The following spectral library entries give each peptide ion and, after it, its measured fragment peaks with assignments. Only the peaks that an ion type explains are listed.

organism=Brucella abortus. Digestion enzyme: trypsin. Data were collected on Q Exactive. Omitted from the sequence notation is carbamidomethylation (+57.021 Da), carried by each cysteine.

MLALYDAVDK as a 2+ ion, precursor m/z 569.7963
-----
129.103	0.03 (y1-H2O)
136.076	0.10 (immonium Y)
147.113	0.03 (y1)
157.134	0.12 (internal LA-CO)
185.129	0.08 (internal LA)
217.137	1.00 (a2)
244.130	0.02 (y2-H2O)
245.132	0.35 (b2)
262.140	0.14 (y2)
279.099	0.06 (internal YD)
286.138	0.02 (internal DAV)
350.138	0.11 (internal YDA)
361.210	0.10 (y3)
432.245	0.17 (y4)
449.204	0.02 (internal YDAV)
463.219	0.06 (internal ALYD)
547.273	0.13 (y5)
710.337	0.28 (y6)
823.422	0.19 (y7)
894.460	0.44 (y8)
1007.541	0.09 (y9)
-----
How sure: 99%

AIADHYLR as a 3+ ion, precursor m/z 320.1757
-----
157.134	0.66 (a2)
158.092	0.10 (y1-NH3)
175.119	0.77 (y1)
288.203	0.14 (y2)
294.667	0.84 (y4++)
324.132	0.14 (internal ADH)
352.180	0.34 (y5++)
378.690	0.13 (y6-H2O++)
387.698	0.34 (y6++)
451.266	1.00 (y3)
588.325	0.43 (y4)
774.394	0.10 (y6)
-----
How sure: 99%

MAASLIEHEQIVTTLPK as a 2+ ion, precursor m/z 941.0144
-----
129.103	0.13 (y1-H2O)
147.113	0.06 (y1)
203.086	0.06 (b2)
226.156	0.21 (y2-H2O)
244.166	1.00 (y2)
274.124	0.05 (b3)
343.144	0.04 (b4-H2O)
357.251	0.12 (y3)
446.243	0.05 (a5)
456.225	0.05 (b5-H2O)
458.293	0.04 (y4)
474.239	0.04 (b5)
555.765	0.15 (b10++)
559.344	0.14 (y5)
587.329	0.04 (b6)
612.309	0.14 (b11++)
658.418	0.06 (y6)
853.429	0.05 (b8)
932.008	0.06 (precursor-H2O++)
982.471	0.08 (b9)
1028.596	0.06 (y9)
1110.523	0.22 (b10)
1165.650	0.18 (y10)
1223.615	0.30 (b11)
1294.686	0.26 (y11)
1322.683	0.25 (b12)
1405.714	0.07 (b13-H2O)
1407.771	0.12 (y12)
1506.776	0.07 (b14-H2O)
1619.841	0.14 (b15-H2O)
1620.838	0.15 (b15-NH3)
1637.824	0.05 (b15)
-----
How sure: 99%

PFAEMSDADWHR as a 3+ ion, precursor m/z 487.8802
-----
120.081	0.93 (immonium F)
158.092	0.07 (y1-NH3)
159.089	0.58 (immonium W)
175.120	1.00 (y1)
217.134	0.51 (a2)
245.129	0.18 (b2)
312.180	0.28 (y2)
316.167	0.07 (b3)
348.157	0.09 (internal FAE)
445.211	0.20 (b4)
498.257	0.60 (y3)
576.239	0.09 (b5)
613.290	0.29 (y4)
684.327	0.37 (y5)
778.316	0.08 (b7)
799.348	0.23 (y6)
886.382	0.47 (y7)
1017.424	0.23 (y8)
1146.449	0.08 (y9)
-----
How sure: 99%